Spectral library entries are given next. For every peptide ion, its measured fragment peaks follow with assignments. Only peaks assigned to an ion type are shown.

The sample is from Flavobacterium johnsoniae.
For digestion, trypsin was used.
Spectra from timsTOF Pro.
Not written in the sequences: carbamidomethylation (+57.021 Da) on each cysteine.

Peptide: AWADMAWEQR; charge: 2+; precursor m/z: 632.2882
x=432.219; RelativeIntensity=77; assignment=y(3)
x=618.311; RelativeIntensity=18; assignment=y(4)
x=689.340; RelativeIntensity=53; assignment=y(5)
x=820.380; RelativeIntensity=26; assignment=y(6)
x=935.400; RelativeIntensity=100; assignment=y(7)
Match confidence: secure, 99%

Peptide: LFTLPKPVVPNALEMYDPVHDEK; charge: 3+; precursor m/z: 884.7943
x=283.141; RelativeIntensity=3; assignment=int PNA
x=362.209; RelativeIntensity=3; assignment=b(3)
x=391.182; RelativeIntensity=2; assignment=y(3)
x=457.283; RelativeIntensity=3; assignment=b(4)-18
x=475.298; RelativeIntensity=4; assignment=b(4)
x=521.347; RelativeIntensity=5; assignment=int PKPVV
x=525.269; RelativeIntensity=6; assignment=int PNALE
x=603.861; RelativeIntensity=3; assignment=b(11)^2
x=714.826; RelativeIntensity=2; assignment=y(12)-18^2
x=724.365; RelativeIntensity=13; assignment=y(6)
x=839.390; RelativeIntensity=8; assignment=y(7)
x=995.630; RelativeIntensity=13; assignment=b(9)
x=1002.452; RelativeIntensity=7; assignment=y(8)
x=1133.482; RelativeIntensity=9; assignment=y(9)
x=1259.738; RelativeIntensity=4; assignment=b(12)-18
x=1262.547; RelativeIntensity=2; assignment=y(10)
x=1277.767; RelativeIntensity=7; assignment=b(12)
x=1375.640; RelativeIntensity=5; assignment=y(11)
x=1390.850; RelativeIntensity=4; assignment=b(13)
x=1519.891; RelativeIntensity=7; assignment=b(14)
x=1657.746; RelativeIntensity=7; assignment=y(14)
x=1929.039; RelativeIntensity=4; assignment=b(17)
x=1952.941; RelativeIntensity=3; assignment=y(17)
x=2652.369; RelativeIntensity=100; assignment=precursor
Match confidence: secure, 99%

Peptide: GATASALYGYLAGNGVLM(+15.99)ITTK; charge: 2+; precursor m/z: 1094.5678
x=248.164; RelativeIntensity=13; assignment=y(2)
x=349.208; RelativeIntensity=38; assignment=y(3)
x=441.205; RelativeIntensity=40; assignment=b(6)-18
x=459.224; RelativeIntensity=39; assignment=b(6)
x=462.283; RelativeIntensity=22; assignment=y(4)
x=554.301; RelativeIntensity=47; assignment=b(7)-18
x=572.304; RelativeIntensity=100; assignment=b(7)
x=609.330; RelativeIntensity=42; assignment=y(5)
x=707.372; RelativeIntensity=46; assignment=a(8)
x=722.409; RelativeIntensity=39; assignment=y(6)
x=735.368; RelativeIntensity=92; assignment=b(8)
x=792.402; RelativeIntensity=31; assignment=b(9)
x=878.495; RelativeIntensity=21; assignment=y(8)
x=955.459; RelativeIntensity=32; assignment=b(10)
x=1049.562; RelativeIntensity=91; assignment=y(10)
x=1068.533; RelativeIntensity=40; assignment=b(11)
x=1086.076; RelativeIntensity=12; assignment=precursor-17^2
x=1120.607; RelativeIntensity=78; assignment=y(11)
x=1139.579; RelativeIntensity=44; assignment=b(12)
x=1233.680; RelativeIntensity=23; assignment=y(12)
x=1453.777; RelativeIntensity=24; assignment=y(14)
Match confidence: secure, 99%